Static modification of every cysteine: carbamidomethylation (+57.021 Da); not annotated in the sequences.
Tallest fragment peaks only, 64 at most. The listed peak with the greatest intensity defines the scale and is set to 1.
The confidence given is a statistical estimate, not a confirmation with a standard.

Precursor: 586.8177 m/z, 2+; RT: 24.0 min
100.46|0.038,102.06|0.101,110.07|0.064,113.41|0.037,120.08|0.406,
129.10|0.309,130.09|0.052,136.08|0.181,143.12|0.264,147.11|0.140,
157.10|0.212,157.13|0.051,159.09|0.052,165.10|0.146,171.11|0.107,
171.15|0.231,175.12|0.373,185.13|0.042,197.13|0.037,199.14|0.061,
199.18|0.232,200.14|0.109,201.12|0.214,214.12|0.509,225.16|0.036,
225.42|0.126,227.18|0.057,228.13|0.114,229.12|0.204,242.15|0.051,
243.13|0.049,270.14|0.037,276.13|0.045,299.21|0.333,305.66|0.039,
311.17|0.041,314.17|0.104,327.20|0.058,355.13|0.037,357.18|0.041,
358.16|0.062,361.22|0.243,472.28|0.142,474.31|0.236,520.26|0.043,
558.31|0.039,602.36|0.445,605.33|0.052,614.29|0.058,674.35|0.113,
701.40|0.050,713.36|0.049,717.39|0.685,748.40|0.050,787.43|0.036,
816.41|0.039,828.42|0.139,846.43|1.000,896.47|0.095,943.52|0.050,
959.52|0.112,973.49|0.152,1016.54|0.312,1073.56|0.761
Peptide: VGGLEDQLSVR
Chance of being right: 0.99
Could also be: none in contention
Modified residues: none | Calculated monoisotopic mass: 1171.6197 Da | Precursor mass error: +1.0 ppm | Bonds covered: 9 of 10 | Protein: Cytokine receptor-like factor 1 (Crlf1, Q9JM58) | Taxon: Mus musculus | Neutral mass: 1171.621 Da
Fragment matches: 175.12 -> y1 +R, 361.22 -> y3 +SV, 474.31 -> y4 +L, 602.36 -> y5 +Q, 717.39 -> y6 +D, 846.43 -> y7 +E, 959.52 -> y8 +L, 1016.54 -> y9 +G, 1073.56 -> y10 +G, 157.10 -> b2 +VG, 214.12 -> b3 +G, 327.20 -> b4 +L, 828.42 -> y7-H2O, 129.10 -> a2, 299.21 -> a4, 143.12 -> internal GL-CO, 171.11 -> internal GL, 201.12 -> internal LS, 228.13 -> internal GGL, 242.15 -> internal QL, 243.13 -> internal LE, 357.18 -> internal DQL, 358.16 -> internal LED, 102.06 -> imm E

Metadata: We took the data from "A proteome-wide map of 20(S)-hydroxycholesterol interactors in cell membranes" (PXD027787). The sample was obtained from Mus musculus. Sample details: strain: NIH3T3; material: cell lysate; extract: biotinylated 20(S)-hydroxycholesterol probe pulldown. Digestion was done with trypsin. Dissociation method: HCD.